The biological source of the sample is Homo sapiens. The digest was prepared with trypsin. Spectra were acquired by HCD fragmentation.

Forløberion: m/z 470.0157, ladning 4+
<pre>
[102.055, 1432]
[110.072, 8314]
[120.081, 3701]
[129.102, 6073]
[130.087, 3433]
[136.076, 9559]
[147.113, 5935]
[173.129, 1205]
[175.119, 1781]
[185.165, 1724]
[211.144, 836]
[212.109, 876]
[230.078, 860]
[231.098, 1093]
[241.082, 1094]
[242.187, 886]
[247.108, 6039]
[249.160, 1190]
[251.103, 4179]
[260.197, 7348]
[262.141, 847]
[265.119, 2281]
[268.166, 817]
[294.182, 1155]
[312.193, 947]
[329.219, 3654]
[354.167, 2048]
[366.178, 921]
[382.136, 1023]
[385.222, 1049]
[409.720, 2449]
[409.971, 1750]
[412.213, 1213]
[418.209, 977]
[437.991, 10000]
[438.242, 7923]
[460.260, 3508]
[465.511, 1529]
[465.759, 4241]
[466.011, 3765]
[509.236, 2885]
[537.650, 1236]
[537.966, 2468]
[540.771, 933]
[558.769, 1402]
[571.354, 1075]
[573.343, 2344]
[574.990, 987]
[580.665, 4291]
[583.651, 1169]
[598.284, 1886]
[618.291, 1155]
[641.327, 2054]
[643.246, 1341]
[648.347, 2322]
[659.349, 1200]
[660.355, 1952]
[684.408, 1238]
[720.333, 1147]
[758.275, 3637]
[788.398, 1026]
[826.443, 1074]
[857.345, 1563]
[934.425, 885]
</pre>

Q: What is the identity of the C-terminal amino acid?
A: It is lysine (K).

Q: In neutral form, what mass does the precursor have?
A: (m/z − 1.00728) × 4 = 1876.034 Da.

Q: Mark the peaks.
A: 147.11 = y1, 260.20 = y2, 571.35 = y9²⁺, 684.41 = y11²⁺, 537.65 = y13³⁺, 580.67 = y14³⁺, 212.11 = b3²⁺, 418.21 = b7²⁺, 129.10 = y1-H2O, 130.09 = y1-NH3, 242.19 = y2-H2O, 465.51 = precursor-H2O⁴⁺, 465.76 = precursor-NH3⁴⁺, 385.22 = int IDR, 102.06 = Imm-E, 110.07 = Imm-H, 466.01 = precursor-NH3⁴⁺ 13C

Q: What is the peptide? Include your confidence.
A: HERSPEVLREIDRLK
Confidence: 99%

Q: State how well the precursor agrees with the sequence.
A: From the calculated m/z, 470.0142, an error of +3.1 ppm follows.

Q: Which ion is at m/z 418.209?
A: m/z: 418.209 | Ion: b7²⁺ | Description: the first 7 residues (HERSPEV), charge 2+

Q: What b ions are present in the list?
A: b3 and b7.